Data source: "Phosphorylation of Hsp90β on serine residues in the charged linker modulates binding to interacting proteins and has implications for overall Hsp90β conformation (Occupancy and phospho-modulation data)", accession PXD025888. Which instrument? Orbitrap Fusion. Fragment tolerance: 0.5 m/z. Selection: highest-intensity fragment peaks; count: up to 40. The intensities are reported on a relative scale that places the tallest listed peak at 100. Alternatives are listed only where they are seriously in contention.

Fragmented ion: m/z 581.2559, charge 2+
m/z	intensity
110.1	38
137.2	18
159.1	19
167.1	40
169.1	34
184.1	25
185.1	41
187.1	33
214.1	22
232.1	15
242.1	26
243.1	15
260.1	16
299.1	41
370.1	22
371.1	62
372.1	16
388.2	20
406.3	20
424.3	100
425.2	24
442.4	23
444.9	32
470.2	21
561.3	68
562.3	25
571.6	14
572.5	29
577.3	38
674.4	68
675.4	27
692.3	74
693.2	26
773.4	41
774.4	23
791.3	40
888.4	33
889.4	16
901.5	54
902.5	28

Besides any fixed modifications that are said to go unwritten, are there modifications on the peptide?
Yes. Present: a heavy SILAC label on R11.

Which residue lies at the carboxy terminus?
R, arginine.

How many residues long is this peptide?
11 residues long.

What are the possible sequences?
GESPVDYDGGR(+10.01)
Probability correct: 0.99

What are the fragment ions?
159.1 -> a2; 167.1 -> y1-H2O; 169.1 -> b2-H2O; 185.1 -> y1; 187.1 -> b2; 242.1 -> y2; 299.1 -> y3; 371.1 -> b4; 372.1 -> b4 iso1; 444.9 -> y8 2+; 470.2 -> b5; 572.5 -> prec-H2O 2+; 577.3 -> y5; 692.3 -> y6; 693.2 -> y6 iso1; 791.3 -> y7; 888.4 -> y8; 889.4 -> y8 iso1